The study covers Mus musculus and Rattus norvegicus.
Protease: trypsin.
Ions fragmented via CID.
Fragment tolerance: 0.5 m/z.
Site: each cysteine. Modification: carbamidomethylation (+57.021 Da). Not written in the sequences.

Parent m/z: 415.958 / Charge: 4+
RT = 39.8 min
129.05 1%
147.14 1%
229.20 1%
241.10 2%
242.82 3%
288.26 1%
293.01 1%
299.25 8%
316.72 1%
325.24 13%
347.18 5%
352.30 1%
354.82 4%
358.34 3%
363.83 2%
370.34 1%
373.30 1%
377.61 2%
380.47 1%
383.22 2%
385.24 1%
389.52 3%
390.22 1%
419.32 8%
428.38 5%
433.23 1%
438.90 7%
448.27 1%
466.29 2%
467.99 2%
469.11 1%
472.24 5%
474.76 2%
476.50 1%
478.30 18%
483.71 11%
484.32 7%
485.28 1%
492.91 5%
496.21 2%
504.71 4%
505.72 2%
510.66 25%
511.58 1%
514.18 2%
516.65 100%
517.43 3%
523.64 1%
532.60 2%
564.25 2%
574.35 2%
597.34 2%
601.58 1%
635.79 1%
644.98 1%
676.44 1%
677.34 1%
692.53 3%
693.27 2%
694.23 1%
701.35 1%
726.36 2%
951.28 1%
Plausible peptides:
#1 LDREYEEEIHSLK, 99%
Chemical formula: C72H113N19O26 | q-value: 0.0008 | Precursor neutral mass: 1659.803 Da
Ion assignments:
129.05 1% <unknown>
147.14 1% <unknown>
229.20 1% <unknown>
241.10 2% <unknown>
242.82 3% <unknown>
288.26 1% <unknown>
293.01 1% <unknown>
299.25 8% <y5 2+>
316.72 1% <unknown>
325.24 13% <unknown>
347.18 5% <y3>
352.30 1% <unknown>
354.82 4% <y6-H2O 2+>
358.34 3% <unknown>
363.83 2% <unknown>
370.34 1% <unknown>
373.30 1% <unknown>
377.61 2% <unknown>
380.47 1% <unknown>
383.22 2% <unknown>
385.24 1% <unknown>
389.52 3% <unknown>
390.22 1% <unknown>
419.32 8% <y7-H2O 2+>
428.38 5% <y7 2+>
433.23 1% <unknown>
438.90 7% <unknown>
448.27 1% <unknown>
466.29 2% <y4-H2O>
467.99 2% <unknown>
469.11 1% <unknown>
472.24 5% <unknown>
474.76 2% <unknown>
476.50 1% <unknown>
478.30 18% <y11 3+>
483.71 11% <y8-H2O 2+>
484.32 7% <y4>
485.28 1% <y4 M+1>
492.91 5% <y8 2+>
496.21 2% <b4-H2O>
504.71 4% <unknown>
505.72 2% <unknown>
510.66 25% <y12-H2O 3+>
511.58 1% <unknown>
514.18 2% <b4>
516.65 100% <y12 3+>
517.43 3% <unknown>
523.64 1% <unknown>
532.60 2% <unknown>
564.25 2% <unknown>
574.35 2% <y9 2+>
597.34 2% <unknown>
601.58 1% <unknown>
635.79 1% <unknown>
644.98 1% <unknown>
676.44 1% <unknown>
677.34 1% <unknown>
692.53 3% <b11-H2O 2+>
693.27 2% <unknown>
694.23 1% <unknown>
701.35 1% <unknown>
726.36 2% <unknown>
951.28 1% <unknown>